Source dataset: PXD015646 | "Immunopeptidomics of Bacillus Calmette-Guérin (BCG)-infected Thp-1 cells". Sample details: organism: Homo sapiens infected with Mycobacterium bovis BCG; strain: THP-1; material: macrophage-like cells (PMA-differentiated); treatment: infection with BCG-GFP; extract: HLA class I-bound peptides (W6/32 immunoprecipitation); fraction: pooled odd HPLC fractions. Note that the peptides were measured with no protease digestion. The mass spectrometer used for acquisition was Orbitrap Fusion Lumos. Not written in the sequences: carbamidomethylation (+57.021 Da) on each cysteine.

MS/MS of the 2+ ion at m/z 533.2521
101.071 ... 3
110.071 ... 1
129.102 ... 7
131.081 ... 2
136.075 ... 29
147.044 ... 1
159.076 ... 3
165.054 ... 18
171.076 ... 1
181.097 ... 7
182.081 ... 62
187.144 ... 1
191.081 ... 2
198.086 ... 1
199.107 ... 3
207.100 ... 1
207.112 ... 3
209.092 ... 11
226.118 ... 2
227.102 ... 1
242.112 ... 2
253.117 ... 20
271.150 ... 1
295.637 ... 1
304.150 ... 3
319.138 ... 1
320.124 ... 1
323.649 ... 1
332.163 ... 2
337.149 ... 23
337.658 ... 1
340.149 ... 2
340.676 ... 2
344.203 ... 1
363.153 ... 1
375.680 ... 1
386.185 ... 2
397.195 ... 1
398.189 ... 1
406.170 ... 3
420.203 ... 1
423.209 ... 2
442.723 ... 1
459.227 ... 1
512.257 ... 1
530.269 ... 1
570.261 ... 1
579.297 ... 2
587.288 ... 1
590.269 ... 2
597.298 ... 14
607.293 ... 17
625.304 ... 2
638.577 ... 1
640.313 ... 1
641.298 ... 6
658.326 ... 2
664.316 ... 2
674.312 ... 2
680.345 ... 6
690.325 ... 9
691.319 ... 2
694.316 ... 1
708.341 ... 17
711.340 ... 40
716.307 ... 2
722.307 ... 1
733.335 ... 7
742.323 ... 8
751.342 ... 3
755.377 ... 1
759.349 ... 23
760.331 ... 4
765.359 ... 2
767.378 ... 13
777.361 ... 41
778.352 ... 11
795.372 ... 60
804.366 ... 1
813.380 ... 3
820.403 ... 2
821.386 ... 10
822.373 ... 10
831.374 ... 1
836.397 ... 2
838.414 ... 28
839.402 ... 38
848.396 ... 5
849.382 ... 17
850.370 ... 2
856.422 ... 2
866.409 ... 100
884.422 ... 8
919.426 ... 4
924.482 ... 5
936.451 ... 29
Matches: {"EPQNRTSAY": 0.99}
Molecular formula: C44H68N14O17
Matched intensity: 64%
Bond coverage: 8 of 8
Protein: Signal-induced proliferation-associated protein 1 (SIPA1, Q96FS4)
Neutral mass: 1064.490 Da
Ion assignments:
ion	m/z
y1	182.081
y2	253.117
y3	340.149
y5	597.298
y6	711.340
y7	839.402
y7²⁺	420.203
y8	936.451
b2	227.102
b5	625.304
b7	813.380
b8	884.422
y6-NH3	694.316
y7-H2O	821.386
y7-NH3	822.373
y8-NH3	919.426
b2-H2O	209.092
b3-H2O	337.149
b5-H2O	607.293
b5-H2O²⁺	304.150
b6-H2O	708.341
b7-H2O	795.372
b7-H2O²⁺	398.189
b8-H2O	866.409
a2	199.107
a8	856.422
SA-CO internal	131.081
SA internal	159.076
PQ internal	226.118
NR internal	271.150
NRTS internal	459.227
imm Q	101.071
imm Y	136.075